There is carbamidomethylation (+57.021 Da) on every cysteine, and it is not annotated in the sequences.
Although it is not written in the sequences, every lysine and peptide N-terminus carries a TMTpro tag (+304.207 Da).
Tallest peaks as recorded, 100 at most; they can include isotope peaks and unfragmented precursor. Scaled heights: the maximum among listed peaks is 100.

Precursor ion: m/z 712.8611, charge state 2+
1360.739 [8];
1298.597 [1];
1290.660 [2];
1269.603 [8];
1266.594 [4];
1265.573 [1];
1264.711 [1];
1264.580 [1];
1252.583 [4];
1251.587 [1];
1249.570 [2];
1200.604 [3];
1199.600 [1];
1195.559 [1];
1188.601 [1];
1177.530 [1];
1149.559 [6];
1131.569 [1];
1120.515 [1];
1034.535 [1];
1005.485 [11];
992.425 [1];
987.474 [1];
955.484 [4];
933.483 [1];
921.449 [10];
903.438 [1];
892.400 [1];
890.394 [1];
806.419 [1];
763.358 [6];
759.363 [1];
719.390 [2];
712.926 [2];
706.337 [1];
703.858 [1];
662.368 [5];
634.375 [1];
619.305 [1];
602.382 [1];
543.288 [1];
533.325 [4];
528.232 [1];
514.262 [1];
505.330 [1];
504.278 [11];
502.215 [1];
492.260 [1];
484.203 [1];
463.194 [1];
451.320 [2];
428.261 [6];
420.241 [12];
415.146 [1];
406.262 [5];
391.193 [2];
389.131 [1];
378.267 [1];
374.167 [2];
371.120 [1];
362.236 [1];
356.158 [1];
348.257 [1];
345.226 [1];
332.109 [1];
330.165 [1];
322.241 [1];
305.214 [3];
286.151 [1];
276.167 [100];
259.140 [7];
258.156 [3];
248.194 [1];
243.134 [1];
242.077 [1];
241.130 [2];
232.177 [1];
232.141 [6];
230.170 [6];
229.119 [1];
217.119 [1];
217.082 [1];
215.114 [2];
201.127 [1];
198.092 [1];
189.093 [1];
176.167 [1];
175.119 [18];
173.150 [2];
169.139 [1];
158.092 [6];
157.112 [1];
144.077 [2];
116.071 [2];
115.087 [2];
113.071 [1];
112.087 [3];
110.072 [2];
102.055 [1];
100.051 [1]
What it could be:
  DLEGSDIDTR (confident)
Formula: C52[13C]7H98N14[15N]2O24 | Precursor mass error: -2.7 ppm | Share of listed intensity explained: 67% | Bonds covered: 9 of 9 | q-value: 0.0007 | Measured neutral mass: 1423.708 Da
Ion assignments: 102.055: imm(E), 112.087: imm(R-NH3), 158.092: y1-NH3+, 175.119: y1+, 217.082: internal DT, 229.119: internal DI, 243.134: internal LE, 258.156: y2-H2O+, 259.140: y2-NH3+, 276.167: y2+, 305.214: intact tag, 330.165: internal IDT, 374.167: y3-NH3+, 389.131: internal EGSD, 391.193: y3+, 420.241: b1+, 504.278: y4+, 505.330: a2+, 533.325: b2+, 619.305: y5+, 634.375: a3+, 662.368: b3+, 703.858: p-H2O++, 706.337: y6+, 719.390: b4+, 763.358: y7+, 806.419: b5+, 892.400: y8+, 903.438: b6-H2O+, 921.449: b6+, 987.474: y9-H2O+, 1005.485: y9+, 1034.535: b7+, 1149.559: b8+

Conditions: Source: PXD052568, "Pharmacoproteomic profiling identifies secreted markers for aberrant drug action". The material is from Homo sapiens. The sample: strain: HepaRG. Protease for the digest: trypsin.